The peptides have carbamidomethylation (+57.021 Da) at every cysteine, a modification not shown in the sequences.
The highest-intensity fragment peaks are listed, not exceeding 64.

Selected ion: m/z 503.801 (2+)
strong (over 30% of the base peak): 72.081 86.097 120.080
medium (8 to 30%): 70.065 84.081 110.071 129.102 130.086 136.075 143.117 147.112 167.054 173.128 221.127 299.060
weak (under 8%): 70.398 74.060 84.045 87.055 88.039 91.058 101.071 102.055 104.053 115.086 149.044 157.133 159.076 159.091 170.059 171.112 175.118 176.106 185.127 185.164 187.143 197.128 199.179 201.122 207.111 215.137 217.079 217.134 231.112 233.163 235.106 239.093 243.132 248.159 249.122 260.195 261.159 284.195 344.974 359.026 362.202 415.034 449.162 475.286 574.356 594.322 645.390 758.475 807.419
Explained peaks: 147.112 is y1 +K, 248.159 is y2 +T, 475.286 is y4 +IN, 574.356 is y5 +V, 758.475 is y7 +IA, 249.122 is b2 +FT, 362.202 is b3 +I, 645.390 is b6 +AVI, 129.102 is y1-18, 130.086 is y1-17, 231.112 is b2-18, 221.127 is a2, 143.117 is internal AV-28, 157.133 is internal IA-28, 171.112 is internal AV, 185.127 is internal IA, 187.143 is internal TI-28, 197.128 is internal TI-18, 215.137 is internal TI, 284.195 is internal IAV, 72.081 is immonium V, 74.060 is immonium T, 84.081 is immonium K-17, 86.097 is immonium L/I, 87.055 is immonium N, 120.080 is immonium F
Top hit: FTIAVINTK - 99%
Modified residues: none; Calculated mass: 1005.5859 Da; Cleavages seen: 7 of 8; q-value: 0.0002; Precursor neutral mass: 1005.587 Da; Order not fixed by the main ion series: F1-T2

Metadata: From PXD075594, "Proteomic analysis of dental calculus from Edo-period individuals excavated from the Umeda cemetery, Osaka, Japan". Proteolysis: trypsin. These are HCD spectra acquired on Q Exactive Plus.